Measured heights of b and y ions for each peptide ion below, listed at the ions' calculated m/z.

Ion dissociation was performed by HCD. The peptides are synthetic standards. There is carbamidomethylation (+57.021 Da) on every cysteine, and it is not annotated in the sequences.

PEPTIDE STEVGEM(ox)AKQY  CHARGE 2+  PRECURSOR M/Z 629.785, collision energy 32
[182.081,271] (y1);
[189.087,560] (b2);
[310.140,194] (y2);
[318.130,849] (b3);
[417.198,89] (b4);
[438.235,301] (y3);
[471.223,54] (y8^2);
[474.219,27] (b5);
[509.272,198] (y4);
[586.269,21] (y10^2);
[603.262,59] (b6);
[656.307,223] (y5);
[750.297,57] (b7);
[785.350,136] (y6);
[821.335,40] (b8);
[842.371,1000] (y7);
[941.440,479] (y8);
[949.430,33] (b9);
[1070.482,219] (y9);
[1077.488,78] (b10)

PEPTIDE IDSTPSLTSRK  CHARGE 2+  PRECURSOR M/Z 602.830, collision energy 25
[147.113,23] (y1);
[229.118,206] (b2);
[316.150,76] (b3);
[390.246,24] (y3);
[394.735,274] (y7^2);
[417.198,80] (b4);
[445.259,84] (y8^2);
[488.775,519] (y9^2);
[491.294,83] (y4);
[529.777,13] (b10^2);
[546.288,184] (y10^2);
[604.378,36] (y5);
[691.410,55] (y6);
[714.367,5] (b7);
[788.462,1000] (y7);
[889.510,54] (y8);
[976.542,153] (y9);
[1058.548,20] (b10);
[1091.569,78] (y10)

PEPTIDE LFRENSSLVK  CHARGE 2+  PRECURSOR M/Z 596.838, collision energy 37
[147.113,863] (y1);
[246.181,376] (y2);
[261.160,29] (b2);
[330.677,25] (b5^2);
[359.265,31] (y3);
[374.193,40] (b6^2);
[417.261,70] (b3);
[417.709,45] (b7^2);
[446.297,16] (y4);
[466.762,8] (y8^2);
[474.251,9] (b8^2);
[523.785,7] (b9^2);
[533.329,8] (y5);
[540.296,12] (y9^2);
[546.303,42] (b4);
[647.372,13] (y6);
[660.346,72] (b5);
[747.378,117] (b6);
[776.415,42] (y7);
[834.410,922] (b7);
[932.516,39] (y8);
[947.495,1000] (b8);
[1046.563,229] (b9);
[1079.584,15] (y9)

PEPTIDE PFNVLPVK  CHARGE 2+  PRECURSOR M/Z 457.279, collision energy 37
[147.113,368] (y1);
[245.128,185] (b2);
[246.181,125] (y2);
[343.234,1000] (y3);
[359.171,391] (b3);
[456.318,183] (y4);
[458.240,346] (b4);
[555.386,36] (y5);
[571.324,109] (b5);
[668.377,20] (b6);
[669.429,122] (y6);
[816.498,125] (y7)

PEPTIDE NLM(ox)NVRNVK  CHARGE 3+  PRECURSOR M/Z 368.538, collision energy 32
[147.113,1000] (y1);
[228.134,56] (b2);
[246.181,149] (y2);
[258.666,57] (y4^2);
[308.200,103] (y5^2);
[360.224,122] (y3);
[365.222,523] (y6^2);
[372.695,44] (b6^2);
[438.740,640] (y7^2);
[495.282,264] (y8^2);
[516.325,307] (y4);
[615.394,235] (y5);
[729.437,550] (y6)

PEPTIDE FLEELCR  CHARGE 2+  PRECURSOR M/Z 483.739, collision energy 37
[175.119,200] (y1);
[261.160,98] (b2);
[335.150,108] (y2);
[390.202,10] (b3);
[448.234,249] (y3);
[577.276,343] (y4);
[706.319,1000] (y5);
[819.403,257] (y6)

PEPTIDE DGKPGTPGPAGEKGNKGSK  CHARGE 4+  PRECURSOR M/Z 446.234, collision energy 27
[147.113,11] (y1);
[173.056,12] (b2);
[234.145,10] (y2);
[278.640,49] (b6^2);
[291.166,23] (y3);
[295.666,7] (y6^2);
[301.151,20] (b3);
[327.166,34] (b7^2);
[355.677,61] (b8^2);
[358.196,422] (y11^3);
[359.714,24] (y7^2);
[377.204,4] (y12^3);
[398.203,7] (b4);
[409.554,1000] (y13^3);
[419.261,5] (y4);
[424.235,10] (y8^2);
[443.237,10] (y14^3);
[452.746,120] (y9^2);
[455.225,94] (b5);
[488.265,134] (y10^2);
[494.595,76] (y16^3);
[536.791,569] (y11^2);
[537.293,315] (y17^3);
[556.273,370] (b6);
[565.302,490] (y12^2);
[590.326,35] (y6);
[613.828,548] (y13^2);
[664.352,6] (y14^2);
[692.863,9] (y15^2);
[710.347,70] (b8);
[718.421,12] (y7);
[741.389,12] (y16^2);
[904.485,16] (y9);
[975.522,9] (y10)

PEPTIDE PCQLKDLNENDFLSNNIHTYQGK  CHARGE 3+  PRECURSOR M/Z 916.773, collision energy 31
[147.113,133] (y1);
[204.134,411] (y2);
[258.091,524] (b2);
[332.193,133] (y3);
[386.149,694] (b3);
[495.256,295] (y4);
[499.233,163] (b4);
[596.304,463] (y5);
[627.328,166] (b5);
[664.301,1000] (b11^2);
[733.363,765] (y6);
[737.835,117] (b12^2);
[742.355,126] (b6);
[846.447,101] (y7);
[855.439,317] (b7);
[960.490,174] (y8);
[1074.533,185] (y9);
[1125.543,112] (y19^2);
[1161.565,763] (y10);
[1209.063,156] (b20^2);
[1274.649,328] (y11);
[1536.744,118] (y13)